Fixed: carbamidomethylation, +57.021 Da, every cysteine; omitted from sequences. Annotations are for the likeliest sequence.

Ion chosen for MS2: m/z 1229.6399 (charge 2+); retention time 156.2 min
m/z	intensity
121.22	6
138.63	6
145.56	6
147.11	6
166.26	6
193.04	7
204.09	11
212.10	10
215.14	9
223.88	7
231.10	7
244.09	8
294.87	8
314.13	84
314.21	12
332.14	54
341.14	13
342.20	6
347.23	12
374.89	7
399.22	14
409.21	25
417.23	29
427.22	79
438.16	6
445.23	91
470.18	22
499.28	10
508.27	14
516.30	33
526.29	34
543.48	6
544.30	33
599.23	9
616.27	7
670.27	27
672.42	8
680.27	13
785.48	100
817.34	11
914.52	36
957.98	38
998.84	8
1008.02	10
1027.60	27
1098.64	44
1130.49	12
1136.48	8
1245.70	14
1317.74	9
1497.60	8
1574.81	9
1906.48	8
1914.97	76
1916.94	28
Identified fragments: 785.48 [y(7)], 445.23 [b(4)], 314.13 [b(3)-H2O], 427.22 [b(4)-H2O], 1914.97 [y(17)], 332.14 [b(3)], 1098.64 [y(10)], 957.98 [y(17)++], 914.52 [y(8)], 526.29 [b(5)-H2O], 516.30 [a(5)], 544.30 [b(5)], 417.23 [a(4)], 670.27 [int(PNEEEA)], 1027.60 [y(9)], 470.18 [int(PNEE)], 1245.70 [y(11)], 341.14 [int(PNE)], 314.21 [int(TLV)], 347.23 [y(3)], 212.10 [int(PN)], 599.23 [int(PNEEE)], 215.14 [int(TL)], 244.09 [int(NE)], 231.10 [b(2)], 342.20 [int(IDI)], 147.11 [y(1)]
Top hit: Q(+0.98)TTLVPNEEEAFALEPIDITVK (good, 90%)
Mods: deamidation on Q1
Chemical formula: C110H176N24O39
Monoisotopic mass: 2457.2527 Da
Explained intensity: 77%
Bond coverage: 11 of 21
Protein match: Double-strand-break repair protein rad21 homolog (RAD21, O60216)
Position in protein: 293-314
Protein's organism: Homo sapiens
Stretches of unproven order: Q1-T2, P6-A11, P16-I19, T20-V21

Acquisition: The specimen is from Homo sapiens. Conditions of this sample: method: strong cation exchange fractionation; extract: strong cation exchange peptide fraction; fraction: SCX fraction 3. The spectra were recorded with HCD fragmentation.